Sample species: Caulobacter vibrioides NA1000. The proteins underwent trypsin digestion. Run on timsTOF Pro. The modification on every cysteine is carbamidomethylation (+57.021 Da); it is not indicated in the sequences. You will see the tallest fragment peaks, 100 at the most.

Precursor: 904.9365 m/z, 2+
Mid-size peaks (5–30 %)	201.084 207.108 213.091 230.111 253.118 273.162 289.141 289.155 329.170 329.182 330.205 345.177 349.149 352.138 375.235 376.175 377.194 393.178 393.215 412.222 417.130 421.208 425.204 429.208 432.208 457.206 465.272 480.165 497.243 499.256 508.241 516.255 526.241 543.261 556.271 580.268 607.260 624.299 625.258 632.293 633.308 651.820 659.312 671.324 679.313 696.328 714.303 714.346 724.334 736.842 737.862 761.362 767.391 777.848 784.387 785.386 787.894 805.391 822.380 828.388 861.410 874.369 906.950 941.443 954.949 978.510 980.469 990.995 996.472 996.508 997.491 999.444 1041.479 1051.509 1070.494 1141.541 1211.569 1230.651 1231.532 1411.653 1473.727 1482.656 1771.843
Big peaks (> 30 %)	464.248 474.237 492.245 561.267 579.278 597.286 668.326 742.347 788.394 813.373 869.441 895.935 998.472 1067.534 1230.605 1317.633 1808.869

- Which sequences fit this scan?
  AYTGVSYAQTVATAYDK
Probability correct: 99%

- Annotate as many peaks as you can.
  * 425.204 = y3
* 597.286 = y5
* 668.326 = y6
* 767.391 = y7
* 996.508 = y9
* 1067.534 = y10
* 1230.605 = y11
* 1317.633 = y12
* 659.312 = y12++
* 1473.727 = y14
* 787.894 = y15++
* 393.178 = b4
* 492.245 = b5
* 579.278 = b6
* 742.347 = b7
* 813.373 = b8
* 941.443 = b9
* 1141.541 = b11
* 580.268 = y5-NH3
* 474.237 = b5-H2O
* 561.267 = b6-H2O
* 724.334 = b7-H2O
* 464.248 = a5
* 714.346 = a7
* 785.386 = a8
* 895.935 = parent-H2O++
* 1808.869 = parent
* 329.182 = QTV internal
* 345.177 = TGVS internal
* 421.208 = YTGV internal

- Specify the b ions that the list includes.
  b4, b5, b6, b7, b8, b9 and b11.

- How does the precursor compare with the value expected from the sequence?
  The calculated m/z equals 904.9387; accordingly, the error equals -2.4 ppm.

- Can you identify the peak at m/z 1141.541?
  Identity of m/z 1141.541: b11 - the first 11 residues (AYTGVSYAQTV), charge 1+.